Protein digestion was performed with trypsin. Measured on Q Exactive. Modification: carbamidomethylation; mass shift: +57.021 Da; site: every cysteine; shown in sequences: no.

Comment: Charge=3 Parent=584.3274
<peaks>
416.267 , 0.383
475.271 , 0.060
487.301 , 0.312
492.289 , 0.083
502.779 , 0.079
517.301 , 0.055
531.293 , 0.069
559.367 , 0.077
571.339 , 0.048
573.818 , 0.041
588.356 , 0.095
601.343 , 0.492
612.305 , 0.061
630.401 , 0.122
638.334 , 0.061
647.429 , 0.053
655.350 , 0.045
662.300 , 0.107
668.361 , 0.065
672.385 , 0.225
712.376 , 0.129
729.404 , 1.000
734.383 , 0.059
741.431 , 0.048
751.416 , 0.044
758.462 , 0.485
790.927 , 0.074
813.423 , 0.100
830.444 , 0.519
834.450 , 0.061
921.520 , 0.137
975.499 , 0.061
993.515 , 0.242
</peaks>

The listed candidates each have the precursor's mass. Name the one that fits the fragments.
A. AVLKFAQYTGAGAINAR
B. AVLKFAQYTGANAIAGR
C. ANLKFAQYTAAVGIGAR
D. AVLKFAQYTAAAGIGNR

Best fit: B
Tally of matched b and y ions: 11 for A, 14 for B, 2 for C and 9 for D.

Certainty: 0.99
Peak annotations: y4 416.27, y5 487.30, y6 601.34, y7 672.39, y8 729.40, y9 830.44, y10 993.52, y14^2 734.38, y15^2 790.93, b5 559.37, b6 630.40, b7 758.46, b8 921.52, b13^2 668.36, y7-NH3 655.35, y8-NH3 712.38, y9-NH3 813.42, y10-H2O 975.50, b7-NH3 741.43, b9-H2O^2 502.78, b10-H2O^2 531.29, b15-H2O^2 751.42, internal KFAQ 475.27